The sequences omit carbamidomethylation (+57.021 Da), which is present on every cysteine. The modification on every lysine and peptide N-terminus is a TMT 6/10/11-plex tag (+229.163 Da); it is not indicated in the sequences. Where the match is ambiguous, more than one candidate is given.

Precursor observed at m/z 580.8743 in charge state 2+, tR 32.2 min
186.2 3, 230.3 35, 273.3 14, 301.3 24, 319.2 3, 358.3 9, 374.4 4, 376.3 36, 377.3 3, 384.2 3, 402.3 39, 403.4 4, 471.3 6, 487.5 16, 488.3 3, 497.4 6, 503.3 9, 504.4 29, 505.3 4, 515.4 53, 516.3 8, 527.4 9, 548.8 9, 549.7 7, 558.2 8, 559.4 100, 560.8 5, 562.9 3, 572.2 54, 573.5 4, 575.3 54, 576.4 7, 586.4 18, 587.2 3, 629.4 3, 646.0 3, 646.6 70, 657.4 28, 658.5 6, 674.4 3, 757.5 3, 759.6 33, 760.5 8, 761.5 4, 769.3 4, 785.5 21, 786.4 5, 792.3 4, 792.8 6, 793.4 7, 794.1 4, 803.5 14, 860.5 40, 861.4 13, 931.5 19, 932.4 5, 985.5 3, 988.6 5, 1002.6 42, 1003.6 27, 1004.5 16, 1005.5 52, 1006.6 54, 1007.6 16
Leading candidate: ATLAAQK, probability 0.99
Monoisotopic mass: 1159.7331 Da | Precursor mass error: +0.9 ppm | Matched intensity: 55% | Bond coverage: 6 of 6 | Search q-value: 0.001 | Protein: Large ribosomal subunit protein bL32c (rpl32, B1X5P5) | Residues: 24-30 | Precursor neutral mass: 1159.734 Da | Stretches of unproven order: none
Ions assigned: 273.3 is a1, 301.3 is b1, 358.3 is y1-H2O, 374.4 is a2, 376.3 is y1, 377.3 is y1 13C, 384.2 is b2-H2O, 402.3 is b2, 403.4 is b2 13C, 487.5 is a3 or y2-NH3, 497.4 is b3-H2O, 504.4 is y2, 505.3 is y2 13C, 515.4 is b3, 516.3 is b3 13C, 572.2 is precursor-H2O++, 575.3 is y3, 576.4 is y3 13C, 586.4 is b4, 587.2 is b4 13C, 646.6 is y4, 657.4 is b5, 658.5 is b5 13C, 757.5 is a6, 759.6 is y5, 760.5 is y5 13C, 785.5 is b6, 786.4 is b6 13C, 860.5 is y6, 861.4 is y6 13C

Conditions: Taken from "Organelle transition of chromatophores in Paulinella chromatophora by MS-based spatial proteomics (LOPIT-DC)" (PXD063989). Sampled organism(s): Paulinella chromatophora. Bead-beating lysis, differential centrifugation into 10 fractions plus lysate; protein aggregation capture with trypsin digestion; TMT 11-plex labelling and pooling; 8 peptide fractions by BioSPE PepFrac tips; Orbitrap Fusion Lumos. Experimental condition: material: cells; channels: 10 differential centrifugation fractions plus whole cell lysate. Proteins were digested with trypsin. These are CID spectra acquired on Orbitrap Fusion Lumos. Fragment masses are of low resolution, good to about 0.5 m/z.